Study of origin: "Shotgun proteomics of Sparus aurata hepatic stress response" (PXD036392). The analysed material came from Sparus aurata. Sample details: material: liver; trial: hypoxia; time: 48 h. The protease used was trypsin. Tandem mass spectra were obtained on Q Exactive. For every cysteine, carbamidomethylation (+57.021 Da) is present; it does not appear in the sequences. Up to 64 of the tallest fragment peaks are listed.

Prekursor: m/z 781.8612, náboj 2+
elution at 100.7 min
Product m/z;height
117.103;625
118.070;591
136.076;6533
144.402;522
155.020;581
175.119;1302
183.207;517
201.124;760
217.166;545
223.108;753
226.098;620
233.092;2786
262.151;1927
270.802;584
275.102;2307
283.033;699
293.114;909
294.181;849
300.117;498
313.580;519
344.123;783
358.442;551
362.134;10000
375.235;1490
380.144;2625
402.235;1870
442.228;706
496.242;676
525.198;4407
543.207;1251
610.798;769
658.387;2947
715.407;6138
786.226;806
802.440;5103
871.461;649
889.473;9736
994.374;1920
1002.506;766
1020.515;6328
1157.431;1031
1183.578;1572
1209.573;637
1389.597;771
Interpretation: [+42.0106]-SYSYMSSGPSVISR
ID confidence: high, 99%
Protein's organism: Sparus aurata
Observed mass: 1561.708 Da
Stretches of unproven order: S1-Y2, P9-V11
Ion assignments: b3-18 = 362.134, y9 = 889.473, imm(Y) = 136.076, y10 = 1020.515, y7 = 715.407, y8 = 802.440, b4-18 = 525.198, y6 = 658.387, b3 = 380.144, b2-18 = 275.102, y2 = 262.151, y11 = 1183.578, y3 = 375.235, y1 = 175.119, b4 = 543.207, b2 = 293.114, y10-18 = 1002.506, IS internal = 201.124, y9-18 = 871.461